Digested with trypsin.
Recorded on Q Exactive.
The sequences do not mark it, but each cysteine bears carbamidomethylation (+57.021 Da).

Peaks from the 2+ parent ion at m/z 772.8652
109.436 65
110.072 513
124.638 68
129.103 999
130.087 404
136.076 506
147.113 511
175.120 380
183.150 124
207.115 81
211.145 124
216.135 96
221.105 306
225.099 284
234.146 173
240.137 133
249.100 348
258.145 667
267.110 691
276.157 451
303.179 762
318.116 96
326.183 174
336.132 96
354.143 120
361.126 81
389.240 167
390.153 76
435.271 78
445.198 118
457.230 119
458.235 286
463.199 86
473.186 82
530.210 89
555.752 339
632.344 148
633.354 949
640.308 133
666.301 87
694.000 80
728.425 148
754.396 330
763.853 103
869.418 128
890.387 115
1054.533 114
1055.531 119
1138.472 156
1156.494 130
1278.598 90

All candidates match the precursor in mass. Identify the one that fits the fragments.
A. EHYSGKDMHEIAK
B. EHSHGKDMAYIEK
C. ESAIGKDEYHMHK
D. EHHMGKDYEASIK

B fits best. Count the b and y ions that match: 3 for A, 8 for B, 1 for C and 3 for D.

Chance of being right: 99%
Annotation: 110.072 = immonium H, 129.103 = y1-H2O, 130.087 = y1-NH3, 136.076 = immonium Y, 147.113 = y1, 225.099 = int. HS, 249.100 = b2-H2O, 258.145 = y2-H2O, 267.110 = b2, 276.157 = y2, 318.116 = int. DMA, 336.132 = b3-H2O, 354.143 = b3, 389.240 = y3, 473.186 = b4-H2O, 530.210 = b5-H2O, 754.396 = y6, 763.853 = precursor-H2O++, 869.418 = y7, 1054.533 = y9, 1055.531 = y9 isotope, 1138.472 = b10-H2O, 1156.494 = b10